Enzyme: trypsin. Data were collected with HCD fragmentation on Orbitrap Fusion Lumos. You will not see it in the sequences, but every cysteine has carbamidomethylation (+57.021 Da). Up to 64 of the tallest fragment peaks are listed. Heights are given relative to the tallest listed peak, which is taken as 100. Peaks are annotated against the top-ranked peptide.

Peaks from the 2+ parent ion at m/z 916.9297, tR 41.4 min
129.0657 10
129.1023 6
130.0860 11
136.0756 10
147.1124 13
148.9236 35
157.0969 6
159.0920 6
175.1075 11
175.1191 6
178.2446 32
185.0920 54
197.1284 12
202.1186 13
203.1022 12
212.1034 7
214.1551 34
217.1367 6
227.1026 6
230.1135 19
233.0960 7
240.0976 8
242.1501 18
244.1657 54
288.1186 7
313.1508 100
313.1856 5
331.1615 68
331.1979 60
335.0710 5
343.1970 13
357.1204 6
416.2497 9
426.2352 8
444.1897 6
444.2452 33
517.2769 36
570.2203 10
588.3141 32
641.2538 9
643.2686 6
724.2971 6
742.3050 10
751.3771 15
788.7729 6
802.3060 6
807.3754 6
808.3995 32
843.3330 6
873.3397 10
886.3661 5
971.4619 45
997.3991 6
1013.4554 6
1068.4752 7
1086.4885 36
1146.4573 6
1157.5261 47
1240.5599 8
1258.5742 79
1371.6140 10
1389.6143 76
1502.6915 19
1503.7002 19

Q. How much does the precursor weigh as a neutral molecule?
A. 1831.845 Da, the result of (m/z minus 1.00728) times 2.

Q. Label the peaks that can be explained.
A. 129.1023 = y1-H2O; 130.0860 = y1-NH3; 136.0756 = imm. Y; 147.1124 = y1; 159.0920 = imm. W; 175.1075 = a2; 185.0920 = b2-H2O; 202.1186 = int TQ-CO; 203.1022 = b2; 212.1034 = int TQ-H2O; 214.1551 = int QI-CO; 230.1135 = int TQ; 233.0960 = int MT; 242.1501 = int QI; 244.1657 = y2; 288.1186 = int TAD; 313.1508 = b3-H2O; 313.1856 = y3-H2O; 331.1615 = b3; 331.1979 = y3; 343.1970 = int TQI; 416.2497 = a4; 426.2352 = b4-H2O; 444.2452 = b4; 517.2769 = y4; 588.3141 = y5; 751.3771 = y6; 807.3754 = y14-NH3²⁺; 808.3995 = y7; 971.4619 = y8; 1068.4752 = y9-H2O; 1086.4885 = y9; 1157.5261 = y10; 1240.5599 = y11-H2O; 1258.5742 = y11; 1371.6140 = y12-H2O; 1389.6143 = y12

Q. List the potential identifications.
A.
  TTQIMTADYGYAWSPK, 0.99